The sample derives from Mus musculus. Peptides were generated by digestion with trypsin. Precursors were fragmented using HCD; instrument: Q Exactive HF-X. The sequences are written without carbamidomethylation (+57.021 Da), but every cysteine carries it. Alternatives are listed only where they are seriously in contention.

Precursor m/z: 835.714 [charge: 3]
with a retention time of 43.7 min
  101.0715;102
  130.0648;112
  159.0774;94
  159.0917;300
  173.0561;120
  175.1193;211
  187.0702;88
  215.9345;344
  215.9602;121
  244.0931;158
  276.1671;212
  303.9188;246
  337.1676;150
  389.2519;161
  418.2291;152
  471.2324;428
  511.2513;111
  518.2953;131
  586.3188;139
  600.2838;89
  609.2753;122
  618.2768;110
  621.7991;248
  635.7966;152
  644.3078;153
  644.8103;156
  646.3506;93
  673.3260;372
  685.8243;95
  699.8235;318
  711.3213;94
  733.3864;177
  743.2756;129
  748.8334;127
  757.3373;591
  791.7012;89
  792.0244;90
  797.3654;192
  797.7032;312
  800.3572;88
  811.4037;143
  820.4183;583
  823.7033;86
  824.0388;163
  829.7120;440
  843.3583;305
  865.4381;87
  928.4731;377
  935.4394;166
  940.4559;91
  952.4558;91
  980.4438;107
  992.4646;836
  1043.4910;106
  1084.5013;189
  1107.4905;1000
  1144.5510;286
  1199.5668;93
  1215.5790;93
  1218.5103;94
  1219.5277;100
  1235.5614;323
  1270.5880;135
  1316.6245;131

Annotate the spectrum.
175.1193 [y1+], 276.1671 [y2+], 389.2519 [y3+], 518.2953 [y4+], 646.3506 [y5+], 733.3864 [y6+], 820.4183 [y7+], 935.4394 [y8+], 992.4646 [y9+], 1107.4905 [y10+], 1235.5614 [y11+], 618.2768 [y11++], 711.3213 [y12++], 173.0561 [b2+], 244.0931 [b3+], 471.2324 [b5+], 811.4037 [b8+], 940.4559 [b9+], 1084.5013 [b11+], 1270.5880 [b12+], 635.7966 [b12++], 699.8235 [b13++], 757.3373 [b14++], 843.3583 [b16++], 1218.5103 [y11-NH3+], 609.2753 [y11-H2O++], 980.4438 [b10-NH3+], 748.8334 [b14-NH3++], 829.7120 [precursor-H2O+++], 159.0774 [internal EG-CO], 187.0702 [internal EG], 101.0715 [Q immonium], 159.0917 [W immonium]

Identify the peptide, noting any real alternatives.
DGAARPKDEGSWQDGDSSQEITR
Posterior probability: 0.99

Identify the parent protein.
182 kDa tankyrase-1-binding protein (Tnks1bp1, P58871), residues 1030 to 1052.

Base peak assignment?
The ion y10+ accounts for m/z 1107.4905: the last 10 residues (DGDSSQEITR), charge 1+.